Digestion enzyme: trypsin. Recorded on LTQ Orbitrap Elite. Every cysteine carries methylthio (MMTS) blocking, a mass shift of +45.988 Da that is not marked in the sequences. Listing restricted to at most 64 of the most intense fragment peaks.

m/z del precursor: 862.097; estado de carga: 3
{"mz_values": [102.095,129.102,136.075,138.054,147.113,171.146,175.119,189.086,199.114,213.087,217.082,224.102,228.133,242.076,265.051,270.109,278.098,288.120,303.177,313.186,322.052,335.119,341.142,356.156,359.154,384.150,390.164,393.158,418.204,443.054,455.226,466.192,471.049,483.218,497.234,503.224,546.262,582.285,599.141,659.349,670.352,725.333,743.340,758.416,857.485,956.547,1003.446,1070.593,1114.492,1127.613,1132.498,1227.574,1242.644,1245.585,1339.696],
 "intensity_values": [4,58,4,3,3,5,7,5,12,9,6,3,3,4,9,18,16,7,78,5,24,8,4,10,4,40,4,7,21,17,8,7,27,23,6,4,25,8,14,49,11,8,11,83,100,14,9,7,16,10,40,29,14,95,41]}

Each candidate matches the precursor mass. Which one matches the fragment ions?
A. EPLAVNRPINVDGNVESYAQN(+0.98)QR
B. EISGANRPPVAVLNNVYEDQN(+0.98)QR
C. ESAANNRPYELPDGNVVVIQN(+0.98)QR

C.

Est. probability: 0.95
What each peak is: {"Imm-Y": 136.08, "y1": 175.12, "a2": 189.09, "int. PD": 213.09, "b2": 217.08, "b3-H2O": 270.11, "b3": 288.12, "y2": 303.18, "int. NVV": 313.19, "b4-H2O": 341.14, "b4": 359.15, "int. PDGN": 384.15, "int. PYE": 390.16, "y3": 418.20, "int. PDGNV": 483.22, "y4": 546.26, "int. PDGNVV": 582.29, "y5": 659.35, "y12 2+": 670.35, "b7-H2O": 725.33, "b7": 743.34, "y6": 758.42, "y7": 857.49, "y8": 956.55, "y9": 1070.59, "b10-H2O": 1114.49, "y10": 1127.61, "b10": 1132.50, "b11-H2O": 1227.57, "y11": 1242.64, "b11": 1245.59, "y12": 1339.70}